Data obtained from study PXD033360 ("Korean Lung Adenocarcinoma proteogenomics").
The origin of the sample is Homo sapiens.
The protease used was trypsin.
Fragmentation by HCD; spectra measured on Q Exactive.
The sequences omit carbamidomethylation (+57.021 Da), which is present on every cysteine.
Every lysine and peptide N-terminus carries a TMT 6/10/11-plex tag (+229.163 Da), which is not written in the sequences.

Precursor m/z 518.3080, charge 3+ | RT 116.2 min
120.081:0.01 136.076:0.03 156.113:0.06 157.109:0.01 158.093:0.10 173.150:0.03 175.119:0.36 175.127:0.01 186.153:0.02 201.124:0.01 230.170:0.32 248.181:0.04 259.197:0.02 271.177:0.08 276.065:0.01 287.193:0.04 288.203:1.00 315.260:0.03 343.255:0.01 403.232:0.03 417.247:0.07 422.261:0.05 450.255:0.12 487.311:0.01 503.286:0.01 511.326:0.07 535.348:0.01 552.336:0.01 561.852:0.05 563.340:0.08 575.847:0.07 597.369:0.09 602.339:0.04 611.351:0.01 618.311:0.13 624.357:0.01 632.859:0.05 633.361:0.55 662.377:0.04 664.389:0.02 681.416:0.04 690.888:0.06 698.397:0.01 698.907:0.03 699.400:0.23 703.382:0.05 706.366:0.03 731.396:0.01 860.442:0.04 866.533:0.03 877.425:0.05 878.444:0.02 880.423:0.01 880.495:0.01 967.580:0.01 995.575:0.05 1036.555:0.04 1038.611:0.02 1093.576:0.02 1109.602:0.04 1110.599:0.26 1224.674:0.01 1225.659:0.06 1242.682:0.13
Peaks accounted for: y1 = 175.119, y2 = 288.203, y3 = 403.232, y7++ = 552.336, b1 = 287.193, b2 = 450.255, b3 = 563.340, b4 = 664.389, b5++ = 511.326, b6++ = 575.847, b7++ = 633.361, y1-H2O = 157.109, y1-NH3 = 158.093, y2-NH3 = 271.177, b7-H2O++ = 624.357, a1 = 259.197, a2 = 422.261, a3 = 535.348, internal KE = 487.311, internal KED = 602.339, internal TKED = 703.382, imm. Y = 136.076, whole tag = 230.170
Sequence: GYLTKEDLR
Probability: 99%
Modified residues: only the fixed ones; Precursor mass error: -0.3 ppm; Matched intensity: 62%; Species: Homo sapiens; Stretches of unproven order: none